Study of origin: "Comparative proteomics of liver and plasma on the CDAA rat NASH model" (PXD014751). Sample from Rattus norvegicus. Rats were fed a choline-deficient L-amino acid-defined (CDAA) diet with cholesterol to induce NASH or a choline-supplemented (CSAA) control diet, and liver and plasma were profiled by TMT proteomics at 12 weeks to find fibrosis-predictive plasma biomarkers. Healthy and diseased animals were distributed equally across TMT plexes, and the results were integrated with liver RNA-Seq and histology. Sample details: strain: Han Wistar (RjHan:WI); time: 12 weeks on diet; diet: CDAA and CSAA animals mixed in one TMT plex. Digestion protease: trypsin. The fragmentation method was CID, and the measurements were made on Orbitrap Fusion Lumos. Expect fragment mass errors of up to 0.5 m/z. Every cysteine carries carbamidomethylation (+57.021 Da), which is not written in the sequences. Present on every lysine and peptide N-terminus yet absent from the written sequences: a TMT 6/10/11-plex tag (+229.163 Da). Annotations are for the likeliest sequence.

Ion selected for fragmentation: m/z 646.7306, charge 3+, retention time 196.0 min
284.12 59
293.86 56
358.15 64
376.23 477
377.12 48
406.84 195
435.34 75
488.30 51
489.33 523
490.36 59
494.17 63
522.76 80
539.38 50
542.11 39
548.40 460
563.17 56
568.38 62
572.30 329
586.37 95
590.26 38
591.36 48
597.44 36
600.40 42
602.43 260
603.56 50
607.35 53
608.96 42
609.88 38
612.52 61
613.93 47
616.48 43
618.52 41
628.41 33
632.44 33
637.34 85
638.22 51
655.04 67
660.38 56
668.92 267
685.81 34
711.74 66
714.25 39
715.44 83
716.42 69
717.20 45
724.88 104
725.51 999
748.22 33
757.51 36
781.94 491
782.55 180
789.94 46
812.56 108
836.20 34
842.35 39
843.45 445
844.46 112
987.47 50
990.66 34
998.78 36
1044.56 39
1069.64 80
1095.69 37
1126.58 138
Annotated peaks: 376.23 y1 +K; 489.33 y2 +L; 602.43 y3 +I; 812.56 y5 +PI; 406.84 y5^2; 435.34 y6^2 +G; 1095.69 y8 +PE; 548.40 y8^2; 568.38 b3 +QPI; 843.45 b5 +FQ; 1069.64 b7 +PE; 1126.58 b8 +G; 668.92 b10^2 +PI; 725.51 b11^2 +I; 781.94 b12^2 +L; 715.44 b4 or y4; 377.12 y1 isotope; 490.36 y2 isotope; 603.56 y3 isotope; 844.46 b5 isotope
Rank 1: QPIFQPEGPIILK (0.99)
Mods: only the fixed ones
Elemental formula: C87[13C]8H154N18[15N]2O22
Calculated monoisotopic mass: 1937.1756 Da
Cleavages seen: 7 of 12
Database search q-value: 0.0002
Source protein: Cytochrome P450 3A18 (Cyp3a18, Q64581)
Protein's organism: Rattus norvegicus
Neutral mass: 1937.170 Da
Stretches of unproven order: Q1-I3, F4-Q5, P6-E7, P9-I10